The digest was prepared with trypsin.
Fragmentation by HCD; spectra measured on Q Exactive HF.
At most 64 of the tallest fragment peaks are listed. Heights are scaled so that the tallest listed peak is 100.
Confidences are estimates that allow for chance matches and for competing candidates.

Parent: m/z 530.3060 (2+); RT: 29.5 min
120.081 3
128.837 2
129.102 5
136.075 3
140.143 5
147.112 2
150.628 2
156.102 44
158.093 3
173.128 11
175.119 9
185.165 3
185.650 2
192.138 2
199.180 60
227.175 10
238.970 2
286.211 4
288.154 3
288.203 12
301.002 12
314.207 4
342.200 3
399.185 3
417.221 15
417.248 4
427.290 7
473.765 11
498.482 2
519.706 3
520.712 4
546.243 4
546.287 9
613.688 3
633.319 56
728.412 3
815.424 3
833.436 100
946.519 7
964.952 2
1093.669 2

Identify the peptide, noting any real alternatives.
LIK[Lactyl]SEEIR
Estimated confidence: 90%

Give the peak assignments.
  158.093 y1-NH3
  175.119 y1
  199.180 a2
  227.175 b2
  286.211 internal IK[Lactyl]-CO
  288.154 internal K[Lactyl]S
  288.203 y2
  314.207 internal IK[Lactyl]
  417.221 y6^2
  417.248 y3
  427.290 b3
  473.765 y7^2
  546.243 internal K[Lactyl]SEE
  546.287 y4
  633.319 y5
  815.424 y6-H2O
  833.436 y6
  946.519 y7

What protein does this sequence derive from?
60S ribosomal protein L4 (LOC113205950, A0A6J1SE25, Frankliniella occidentalis), residues 294 to 301 (not unique: other genes encoding it, 1).

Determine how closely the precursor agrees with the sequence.
Calc. m/z 530.3059, error +0.3 ppm.

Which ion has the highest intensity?
Ion y6 is the peak at m/z 833.436: the last 6 residues (KSEEIR), charge 1+.